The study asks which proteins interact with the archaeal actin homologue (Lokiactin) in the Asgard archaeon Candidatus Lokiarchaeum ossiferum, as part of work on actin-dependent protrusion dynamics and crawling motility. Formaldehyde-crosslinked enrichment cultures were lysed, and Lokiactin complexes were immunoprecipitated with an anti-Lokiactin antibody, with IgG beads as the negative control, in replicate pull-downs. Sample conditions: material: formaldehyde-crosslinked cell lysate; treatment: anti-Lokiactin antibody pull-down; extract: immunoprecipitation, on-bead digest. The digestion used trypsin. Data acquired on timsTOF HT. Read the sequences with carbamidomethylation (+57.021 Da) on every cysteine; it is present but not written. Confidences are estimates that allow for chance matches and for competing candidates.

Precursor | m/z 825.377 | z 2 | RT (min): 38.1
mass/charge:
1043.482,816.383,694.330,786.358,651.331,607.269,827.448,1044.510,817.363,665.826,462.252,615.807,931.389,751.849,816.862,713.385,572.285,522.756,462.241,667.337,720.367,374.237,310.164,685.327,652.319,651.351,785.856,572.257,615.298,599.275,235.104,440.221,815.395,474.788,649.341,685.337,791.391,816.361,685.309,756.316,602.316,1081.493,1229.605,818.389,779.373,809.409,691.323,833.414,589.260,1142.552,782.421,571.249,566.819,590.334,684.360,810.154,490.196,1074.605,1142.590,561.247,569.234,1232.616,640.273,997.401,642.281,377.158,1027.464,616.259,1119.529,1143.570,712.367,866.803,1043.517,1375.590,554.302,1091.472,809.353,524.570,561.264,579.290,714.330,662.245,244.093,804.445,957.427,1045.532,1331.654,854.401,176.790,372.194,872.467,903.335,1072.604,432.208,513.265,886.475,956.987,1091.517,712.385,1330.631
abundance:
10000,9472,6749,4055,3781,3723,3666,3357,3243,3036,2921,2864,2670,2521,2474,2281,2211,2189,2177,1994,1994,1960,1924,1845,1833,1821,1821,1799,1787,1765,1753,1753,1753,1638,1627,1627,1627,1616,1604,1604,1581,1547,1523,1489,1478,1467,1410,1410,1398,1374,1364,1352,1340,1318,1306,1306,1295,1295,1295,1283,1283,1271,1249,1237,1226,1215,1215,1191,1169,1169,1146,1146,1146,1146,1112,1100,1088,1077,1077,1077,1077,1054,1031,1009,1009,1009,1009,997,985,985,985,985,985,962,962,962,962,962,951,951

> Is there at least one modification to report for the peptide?
Modifications to report: none.

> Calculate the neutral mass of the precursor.
The neutral mass is 1648.739 Da, from (m/z − 1.00728) × 2.

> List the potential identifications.
FDGTSVSDEHLWTR
Conf.: near certain, 99%

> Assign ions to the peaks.
a2 (235.104), y3 (462.241), b5-18 (490.196), b6-18 (589.260), b6 (607.269), y10(2+) (615.298), y11(2+) (665.826), y12-18(2+) (685.327), y12(2+) (694.330), y5 (712.385), y13(2+) (751.849), prec-18(2+) (816.383), prec-17(2+) (816.862), prec-17(2+) 13C (817.363), y8 (1043.482), y9 (1142.552), y10 (1229.605), y11 (1330.631)

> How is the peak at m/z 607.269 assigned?
The peak at m/z 607.269 is assigned to b6, which represents the first 6 residues (FDGTSV), charge 1+.

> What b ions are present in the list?
b6.

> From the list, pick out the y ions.
y3, y5, y8, y9, y10, y11, y12 and y13.

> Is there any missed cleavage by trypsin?
None present.